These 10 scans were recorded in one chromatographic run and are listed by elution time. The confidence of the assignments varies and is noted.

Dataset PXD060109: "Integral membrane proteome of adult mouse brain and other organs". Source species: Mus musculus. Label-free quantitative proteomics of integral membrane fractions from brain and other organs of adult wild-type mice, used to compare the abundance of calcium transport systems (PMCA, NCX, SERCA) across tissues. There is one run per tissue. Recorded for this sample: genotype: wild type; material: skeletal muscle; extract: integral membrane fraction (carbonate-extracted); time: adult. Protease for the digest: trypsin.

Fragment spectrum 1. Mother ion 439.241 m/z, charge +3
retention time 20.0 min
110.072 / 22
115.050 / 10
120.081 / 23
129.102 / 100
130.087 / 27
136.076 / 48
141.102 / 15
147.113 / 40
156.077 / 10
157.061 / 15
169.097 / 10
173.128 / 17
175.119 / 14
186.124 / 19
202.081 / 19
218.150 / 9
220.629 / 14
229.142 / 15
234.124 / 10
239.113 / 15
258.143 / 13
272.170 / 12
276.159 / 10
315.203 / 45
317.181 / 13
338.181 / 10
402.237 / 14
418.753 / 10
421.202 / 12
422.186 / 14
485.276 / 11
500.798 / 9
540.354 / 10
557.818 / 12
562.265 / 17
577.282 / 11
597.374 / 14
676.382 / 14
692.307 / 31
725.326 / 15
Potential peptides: {"SNNFQKPK[Carbamidomethyl]PAK": "low", "SNNFQK[Carbamidomethyl]PKPAK": "very low"}
Ions assigned under the best match:
mz,ion
147.11,y1
218.15,y2
315.20,y3
597.37,y5
500.80,y8^2
557.82,y9^2
202.08,b2
129.10,y1-18
130.09,y1-17
418.75,y7-17^2
120.08,immonium F

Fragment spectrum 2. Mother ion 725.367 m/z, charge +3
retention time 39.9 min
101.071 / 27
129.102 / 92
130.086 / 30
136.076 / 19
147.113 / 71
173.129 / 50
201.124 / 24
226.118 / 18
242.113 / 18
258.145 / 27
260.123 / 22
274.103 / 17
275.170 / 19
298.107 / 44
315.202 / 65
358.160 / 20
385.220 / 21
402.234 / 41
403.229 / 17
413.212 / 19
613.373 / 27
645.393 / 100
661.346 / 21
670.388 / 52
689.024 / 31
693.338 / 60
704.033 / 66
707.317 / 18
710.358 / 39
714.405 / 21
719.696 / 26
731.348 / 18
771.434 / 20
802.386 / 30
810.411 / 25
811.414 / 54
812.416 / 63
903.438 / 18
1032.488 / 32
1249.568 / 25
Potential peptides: {"IRDQM[Oxidation]AATEQDK[Carbamidomethyl]TPLQQK": "very low", "IRDQM[Oxidation]AATEQD[Carbamidomethyl]KTPLQQK": "very low"}
Ions assigned under the best match:
mz,ion
147.11,y1
275.17,y2
403.23,y3
613.37,y5
714.41,y6
385.22,b3
731.35,b6
802.39,b7
903.44,b8
1032.49,b9
129.10,y1-18
130.09,y1-17
258.15,y2-17
704.03,prec-64^3
719.70,prec-17^3
101.07,immonium Q

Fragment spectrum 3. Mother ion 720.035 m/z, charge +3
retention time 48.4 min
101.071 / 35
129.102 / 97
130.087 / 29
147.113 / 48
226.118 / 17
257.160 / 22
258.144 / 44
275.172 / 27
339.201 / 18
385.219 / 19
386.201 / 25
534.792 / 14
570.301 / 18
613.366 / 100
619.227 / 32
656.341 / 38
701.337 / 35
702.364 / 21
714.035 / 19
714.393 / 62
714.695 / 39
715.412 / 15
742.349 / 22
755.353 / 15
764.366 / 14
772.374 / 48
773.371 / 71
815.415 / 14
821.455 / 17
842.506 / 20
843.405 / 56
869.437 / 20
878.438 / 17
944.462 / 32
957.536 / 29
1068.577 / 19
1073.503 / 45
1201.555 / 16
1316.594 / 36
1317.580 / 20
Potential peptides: {"[Carbamidomethyl]-IRDQMAATEQDKTPLQQK": "low", "IRD[Carbamidomethyl]QMAATEQDKTPLQQK": "very low"}
Ions assigned under the best match:
mz,ion
147.11,y1
275.17,y2
613.37,y5
842.51,y7
957.54,y8
570.30,b4
701.34,b5
772.37,b6
843.41,b7
944.46,b8
1073.50,b9
1201.56,b10
1316.59,b11
773.37,b13^2
878.44,b15^2
129.10,y1-18
130.09,y1-17
257.16,y2-18
258.14,y2-17
385.22,y3-18
386.20,y3-17
1068.58,y9-17
534.79,y9-17^2
755.35,b6-17
764.37,b13-18^2
869.44,b15-18^2
815.42,a7
714.04,prec-18^3
339.20,int. PLQ
101.07,immonium Q

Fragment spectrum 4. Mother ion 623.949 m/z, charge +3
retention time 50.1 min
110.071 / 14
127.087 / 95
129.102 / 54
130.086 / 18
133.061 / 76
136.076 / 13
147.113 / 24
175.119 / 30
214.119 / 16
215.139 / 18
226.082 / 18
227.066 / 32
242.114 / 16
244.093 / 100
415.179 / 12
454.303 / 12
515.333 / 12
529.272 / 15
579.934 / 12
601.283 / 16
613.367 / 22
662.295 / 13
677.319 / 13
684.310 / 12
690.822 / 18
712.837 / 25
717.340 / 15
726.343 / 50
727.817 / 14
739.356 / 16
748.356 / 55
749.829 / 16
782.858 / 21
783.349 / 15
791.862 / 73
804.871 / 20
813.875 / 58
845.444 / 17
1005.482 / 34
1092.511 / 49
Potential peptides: {"DQMAATEQDKTPLQQK and a calcium ion in place of two protons (+37.947 Da), position not fixed by the fragments": "low"}
Ions assigned:
mz,ion
147.11,y1
613.37,y5
677.32,y11^2
712.84,y12^2
748.36,y13^2
813.88,y14^2
244.09,b2
129.10,y1-18
130.09,y1-17
739.36,y13-18^2
804.87,y14-18^2
226.08,b2-18
227.07,b2-17

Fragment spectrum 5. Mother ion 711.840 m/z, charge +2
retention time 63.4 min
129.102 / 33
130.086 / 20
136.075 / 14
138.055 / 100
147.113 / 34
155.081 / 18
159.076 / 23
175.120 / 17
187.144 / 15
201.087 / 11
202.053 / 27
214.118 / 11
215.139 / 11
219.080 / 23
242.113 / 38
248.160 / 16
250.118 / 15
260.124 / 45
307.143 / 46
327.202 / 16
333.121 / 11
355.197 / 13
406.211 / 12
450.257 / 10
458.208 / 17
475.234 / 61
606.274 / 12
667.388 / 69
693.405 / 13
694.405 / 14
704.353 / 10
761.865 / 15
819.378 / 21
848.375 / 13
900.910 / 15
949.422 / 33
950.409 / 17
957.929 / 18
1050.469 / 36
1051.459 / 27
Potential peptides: {"TGTLTTNQMS[Dehydrated]VC[Carbamidomethyl]K": "fairly high"}
Elemental formula: C57H99N17O21S2; Calculated monoisotopic mass: 1421.6643 Da; Intensity explained: 48%; From protein: Sarcoplasmic/endoplasmic reticulum calcium ATPase 1 (Atp2a1, Q8R429); Protein's organism: Mus musculus; Stretches of unproven order: T1-G2, N7-Q8
Ions assigned:
mz,ion
147.11,y1
307.14,y2
406.21,y3
475.23,y4
606.27,y5
848.38,y7
949.42,y8
1050.47,y9
159.08,b2
260.12,b3
129.10,y1-18
130.09,y1-17
458.21,y4-17
242.11,b3-18
355.20,b4-18
187.14,int. TL-28
215.14,int. TL

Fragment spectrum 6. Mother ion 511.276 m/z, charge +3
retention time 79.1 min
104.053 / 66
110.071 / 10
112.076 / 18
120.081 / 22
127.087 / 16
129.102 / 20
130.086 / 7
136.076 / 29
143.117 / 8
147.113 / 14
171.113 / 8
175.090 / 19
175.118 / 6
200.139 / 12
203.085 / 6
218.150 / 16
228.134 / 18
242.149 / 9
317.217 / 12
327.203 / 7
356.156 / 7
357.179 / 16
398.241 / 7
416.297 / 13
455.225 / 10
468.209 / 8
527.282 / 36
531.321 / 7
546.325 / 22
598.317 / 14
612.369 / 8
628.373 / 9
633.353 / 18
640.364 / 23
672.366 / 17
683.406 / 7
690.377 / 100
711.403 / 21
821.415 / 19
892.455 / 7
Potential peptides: {"[Formyl]-KAEIGIAMGSGTAVAK": "low", "K[Formyl]AEIGIAMGSGTAVAK": "very low"}
Ions assigned under the best match:
mz,ion
147.11,y1
218.15,y2
317.22,y3
546.33,y6
633.35,y7
690.38,y8
821.42,y9
892.46,y10
228.13,b2
357.18,b3
527.28,b5
640.36,b6
711.40,b7
130.09,y1-17
672.37,y8-18
129.10,a1
200.14,a2
612.37,a6
683.41,a7
143.12,int. IG-28
171.11,int. IG
175.09,int. AM-28
203.09,int. AM
242.15,int. GIA
104.05,immonium M

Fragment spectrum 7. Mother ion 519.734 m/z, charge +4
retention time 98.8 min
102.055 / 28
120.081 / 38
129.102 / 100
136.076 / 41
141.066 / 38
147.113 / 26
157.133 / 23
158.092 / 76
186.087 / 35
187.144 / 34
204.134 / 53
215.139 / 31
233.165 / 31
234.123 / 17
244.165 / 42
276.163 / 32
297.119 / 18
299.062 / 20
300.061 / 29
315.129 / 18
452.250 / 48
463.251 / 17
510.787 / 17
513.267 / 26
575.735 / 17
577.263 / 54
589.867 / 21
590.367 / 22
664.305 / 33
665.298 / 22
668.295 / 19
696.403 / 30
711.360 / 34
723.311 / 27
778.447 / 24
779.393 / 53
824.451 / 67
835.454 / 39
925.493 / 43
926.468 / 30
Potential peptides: {"NAENAIEALKEYEPEM[Oxidation]GK with an aluminium ion in place of three protons (+23.958 Da) (unlocalised)": "very low", "NAENAIEALKEYEP[Oxidation]EMGK with an aluminium ion in place of three protons (+23.958 Da) (unlocalised)": "very low"}
Ions assigned under the best match:
mz,ion
147.11,y1
204.13,y2
577.26,y5
575.74,y9^2
186.09,b2
315.13,b3
129.10,y1-18
513.27,y5-64
723.31,y12-18^2
297.12,b3-18
158.09,a2
102.06,immonium E
136.08,immonium Y

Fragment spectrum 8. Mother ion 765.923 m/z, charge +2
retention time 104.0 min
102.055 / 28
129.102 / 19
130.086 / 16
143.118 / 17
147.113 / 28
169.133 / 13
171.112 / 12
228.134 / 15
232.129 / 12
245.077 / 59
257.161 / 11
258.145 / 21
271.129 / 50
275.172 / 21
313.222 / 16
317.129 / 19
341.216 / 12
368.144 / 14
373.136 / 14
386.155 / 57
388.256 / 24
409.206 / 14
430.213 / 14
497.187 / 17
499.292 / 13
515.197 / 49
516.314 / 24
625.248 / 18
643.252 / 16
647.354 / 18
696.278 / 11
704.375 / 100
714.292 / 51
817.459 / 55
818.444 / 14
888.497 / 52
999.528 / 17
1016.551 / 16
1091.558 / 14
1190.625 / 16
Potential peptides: {"AVGIVATTGVS[Formyl]TEIGK": "very low", "AVGIVAT[Formyl]TGVSTEIGK": "very low", "AVGIVATT[Formyl]GVSTEIGK": "very low", "AVGIVATTGVST[Formyl]EIGK": "very low"}
Ions assigned under the best match:
mz,ion
147.11,y1
1091.56,y11
1190.63,y12
171.11,b2
228.13,b3
341.22,b4
129.10,y1-18
130.09,y1-17
143.12,a2
313.22,a4
102.06,immonium E

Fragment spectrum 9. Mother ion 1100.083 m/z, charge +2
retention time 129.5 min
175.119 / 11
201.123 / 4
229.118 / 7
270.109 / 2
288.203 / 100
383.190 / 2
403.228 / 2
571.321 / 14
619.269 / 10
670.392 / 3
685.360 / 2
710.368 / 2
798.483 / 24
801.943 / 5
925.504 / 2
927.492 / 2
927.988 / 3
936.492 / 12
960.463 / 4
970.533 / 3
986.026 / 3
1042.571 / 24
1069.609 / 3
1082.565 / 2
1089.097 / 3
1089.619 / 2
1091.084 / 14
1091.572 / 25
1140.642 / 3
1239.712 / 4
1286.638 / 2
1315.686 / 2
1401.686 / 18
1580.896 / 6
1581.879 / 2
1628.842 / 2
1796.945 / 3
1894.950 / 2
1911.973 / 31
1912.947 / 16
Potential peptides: {"DIVPGDIVEVAVGDKVPADIR plus a sodium ion in place of a proton (+21.982 Da), site not determined": "low", "DIVPGDIVEVAVGDKVPADLR + a sodium ion in place of a proton (+21.982 Da) (site open)": "low"}
Ions assigned under the best match:
mz,ion
175.12,y1
288.20,y2
403.23,y3
571.32,y5
670.39,y6
798.48,y7
970.53,y9
1069.61,y10
1140.64,y11
1239.71,y12
1580.90,y15
936.49,y18^2
986.03,y19^2
1042.57,y20^2
229.12,b2
619.27,b6
960.46,b9
1286.64,b13
1401.69,b14
1628.84,b16
1796.95,b18
1911.97,b19
927.49,y18-18^2
927.99,y18-17^2
1894.95,b19-17
201.12,a2
1091.08,prec-18^2
1091.57,prec-17^2
383.19,int. VPAD

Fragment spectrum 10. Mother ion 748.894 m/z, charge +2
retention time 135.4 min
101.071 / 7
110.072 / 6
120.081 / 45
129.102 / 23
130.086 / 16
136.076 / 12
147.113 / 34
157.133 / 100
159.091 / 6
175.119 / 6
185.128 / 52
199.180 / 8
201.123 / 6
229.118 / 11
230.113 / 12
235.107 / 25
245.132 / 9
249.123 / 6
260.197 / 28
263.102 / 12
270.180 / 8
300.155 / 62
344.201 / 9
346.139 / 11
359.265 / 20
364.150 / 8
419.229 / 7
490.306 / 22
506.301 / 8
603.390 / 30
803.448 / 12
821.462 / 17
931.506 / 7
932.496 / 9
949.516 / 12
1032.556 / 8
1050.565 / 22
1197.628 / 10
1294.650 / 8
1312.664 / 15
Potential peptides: {"ALDFTQW[Dioxidation]LMVLK": "fairly high"}
Elemental formula: C70H109N15O19S; Calculated monoisotopic mass: 1495.7745 Da; Intensity explained: 90%; From protein: Sarcoplasmic/endoplasmic reticulum calcium ATPase 1 (Atp2a1, Q8R429); Protein's organism: Mus musculus; Stretches of unproven order: A1-L2
Ions assigned:
mz,ion
147.11,y1
260.20,y2
359.27,y3
490.31,y4
603.39,y5
821.46,y6
949.52,y7
1050.57,y8
1197.63,y9
1312.66,y10
185.13,b2
300.16,b3
129.10,y1-18
130.09,y1-17
932.50,y7-17
1032.56,y8-18
1294.65,y10-18
157.13,a2
201.12,int. LD-28
229.12,int. LD
230.11,int. TQ
235.11,int. DF-28
245.13,int. LM
249.12,int. FT
263.10,int. DF
344.20,int. LMV
346.14,int. DFT-18
364.15,int. DFT
101.07,immonium Q
120.08,immonium F
159.09,immonium W